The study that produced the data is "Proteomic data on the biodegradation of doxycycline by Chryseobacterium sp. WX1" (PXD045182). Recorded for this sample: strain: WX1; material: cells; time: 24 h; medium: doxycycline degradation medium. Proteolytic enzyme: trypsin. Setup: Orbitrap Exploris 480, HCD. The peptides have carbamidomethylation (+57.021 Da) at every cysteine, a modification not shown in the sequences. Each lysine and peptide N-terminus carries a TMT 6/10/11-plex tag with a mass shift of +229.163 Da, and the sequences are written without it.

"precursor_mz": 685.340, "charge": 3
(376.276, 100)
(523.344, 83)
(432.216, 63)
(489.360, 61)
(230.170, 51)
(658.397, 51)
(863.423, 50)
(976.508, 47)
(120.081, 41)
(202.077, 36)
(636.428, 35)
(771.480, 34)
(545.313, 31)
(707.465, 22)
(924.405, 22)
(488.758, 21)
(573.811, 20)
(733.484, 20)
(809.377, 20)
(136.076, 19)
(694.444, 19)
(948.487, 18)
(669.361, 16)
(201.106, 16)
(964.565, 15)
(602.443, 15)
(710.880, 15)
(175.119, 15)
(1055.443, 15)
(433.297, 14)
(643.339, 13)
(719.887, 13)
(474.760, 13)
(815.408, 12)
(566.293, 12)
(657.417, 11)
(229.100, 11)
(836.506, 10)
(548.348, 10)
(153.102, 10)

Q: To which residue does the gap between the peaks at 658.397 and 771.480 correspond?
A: Observed difference: 113.083. Matching residue: leucine or isoleucine (L/I). Residue mass: 113.084.

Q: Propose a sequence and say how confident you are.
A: DTVLLPMMN[Deamidated]GADIYDR
Confidence: 99%
Alternative assignments: none in contention

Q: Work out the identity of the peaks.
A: [(136.076, "imm Y"), (175.119, "y1+"), (230.170, "whole tag"), (545.313, "b3+"), (566.293, "y4+"), (658.397, "b4+"), (771.480, "b5+"), (809.377, "y7+"), (924.405, "y8+"), (1055.443, "y9+")]

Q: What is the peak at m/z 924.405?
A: The peak at m/z 924.405 belongs to y8+, i.e. the last 8 residues (NGADIYDR), charge 1+.

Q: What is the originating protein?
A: 2-dehydropantoate 2-reductase (EU348_20405, A0A411DSV1, Chryseobacterium indologenes), residues 104 to 119.